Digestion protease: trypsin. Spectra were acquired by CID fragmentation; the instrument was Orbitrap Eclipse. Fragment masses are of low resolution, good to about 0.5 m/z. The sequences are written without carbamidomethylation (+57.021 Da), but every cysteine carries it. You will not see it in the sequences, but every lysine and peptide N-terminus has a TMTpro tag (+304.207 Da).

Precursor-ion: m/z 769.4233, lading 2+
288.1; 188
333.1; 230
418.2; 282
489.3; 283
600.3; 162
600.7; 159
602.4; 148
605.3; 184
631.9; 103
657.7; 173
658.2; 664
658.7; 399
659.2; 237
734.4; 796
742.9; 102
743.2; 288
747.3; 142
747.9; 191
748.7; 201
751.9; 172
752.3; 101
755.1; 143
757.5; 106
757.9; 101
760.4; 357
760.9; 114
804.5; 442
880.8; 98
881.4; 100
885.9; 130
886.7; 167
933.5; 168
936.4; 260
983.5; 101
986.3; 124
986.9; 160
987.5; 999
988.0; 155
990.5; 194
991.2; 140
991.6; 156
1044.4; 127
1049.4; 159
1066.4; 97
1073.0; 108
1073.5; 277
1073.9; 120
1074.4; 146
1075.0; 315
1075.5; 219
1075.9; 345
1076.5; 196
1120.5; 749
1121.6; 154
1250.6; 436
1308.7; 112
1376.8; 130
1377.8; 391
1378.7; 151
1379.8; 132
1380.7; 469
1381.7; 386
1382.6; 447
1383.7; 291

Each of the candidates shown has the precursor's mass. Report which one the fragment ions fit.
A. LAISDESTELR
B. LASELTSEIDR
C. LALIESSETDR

Answer A: LAISDESTELR.

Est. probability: 99%
Explained peaks:
288.1 → y2
418.2 → b1
489.3 → b2
602.4 → b3
605.3 → y5
734.4 → y6
760.4 → p-H2O²⁺
804.5 → b5
933.5 → b6
936.4 → y8
1049.4 → y9
1120.5 → y10
1250.6 → b9